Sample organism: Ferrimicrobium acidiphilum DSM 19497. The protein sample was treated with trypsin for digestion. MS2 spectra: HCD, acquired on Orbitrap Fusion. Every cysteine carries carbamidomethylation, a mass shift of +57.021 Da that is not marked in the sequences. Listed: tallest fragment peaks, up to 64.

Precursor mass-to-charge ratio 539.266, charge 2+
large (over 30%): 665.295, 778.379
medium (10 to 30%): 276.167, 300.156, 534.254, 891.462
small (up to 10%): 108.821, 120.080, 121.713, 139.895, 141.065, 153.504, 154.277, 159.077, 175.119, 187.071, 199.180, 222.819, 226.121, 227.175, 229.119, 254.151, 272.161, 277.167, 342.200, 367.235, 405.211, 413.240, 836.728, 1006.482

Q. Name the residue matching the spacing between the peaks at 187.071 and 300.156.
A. The gap is 113.085, which matches leucine or isoleucine (L/I), residue mass 113.084.

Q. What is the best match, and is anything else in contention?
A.
1. ADLLMEETR	99%

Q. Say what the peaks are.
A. 175.119 is y1+ +R | 276.167 is y2+ +T | 405.211 is y3+ +E | 534.254 is y4+ +E | 665.295 is y5+ +M | 778.379 is y6+ +L | 891.462 is y7+ +L | 1006.482 is y8+ +D | 187.071 is b2+ +AD | 300.156 is b3+ +L | 413.240 is b4+ +L | 159.077 is a2+ | 272.161 is a3+ | 199.180 is internal LL-CO | 227.175 is internal LL | 229.119 is internal DL | 342.200 is internal DLL

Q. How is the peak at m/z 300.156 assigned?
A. The signal at m/z 300.156 corresponds to b3+, namely the first 3 residues (ADL), charge 1+.